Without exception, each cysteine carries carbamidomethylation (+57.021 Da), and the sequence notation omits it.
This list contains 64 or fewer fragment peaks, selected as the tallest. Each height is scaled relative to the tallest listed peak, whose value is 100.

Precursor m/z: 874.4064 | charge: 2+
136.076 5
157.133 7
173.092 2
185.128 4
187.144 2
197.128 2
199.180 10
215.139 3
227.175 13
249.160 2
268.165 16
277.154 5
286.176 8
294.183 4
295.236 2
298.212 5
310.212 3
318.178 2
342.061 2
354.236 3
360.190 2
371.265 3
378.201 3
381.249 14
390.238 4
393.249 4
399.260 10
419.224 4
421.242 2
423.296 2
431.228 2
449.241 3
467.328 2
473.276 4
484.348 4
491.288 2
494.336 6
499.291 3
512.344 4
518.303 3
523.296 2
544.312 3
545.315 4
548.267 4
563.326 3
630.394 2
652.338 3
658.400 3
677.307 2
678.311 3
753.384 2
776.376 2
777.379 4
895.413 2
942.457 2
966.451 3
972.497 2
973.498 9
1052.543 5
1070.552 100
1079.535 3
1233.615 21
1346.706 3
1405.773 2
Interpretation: AISEELDHALTDM[+15.9949]SSL
How sure: 0.90
Theoretical neutral mass: 1746.7982 Da
Mass error: +0.0 ppm
Bonds covered: 4 of 15
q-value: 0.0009
Source protein: Tropomyosin 4b isoform X2 (tpm4b, A0AC58GFD8)
Residues: 269-284
Observed mass: 1746.798 Da
Order taken from the database: A1-I2, S3-H8, T11-L16
Explained peaks:
- a(2), 157.133
- b(2), 185.128
- b(8), 895.413
- b(9), 966.451
- b(10), 1079.535

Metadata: Organism(s): Danio rerio. Recorded for this sample: material: larval heads. Protein digestion was performed with trypsin. Which instrument? Q Exactive. These are deconvoluted peaks, so an ion of higher charge, the precursor included, can appear at its 1+ m/z.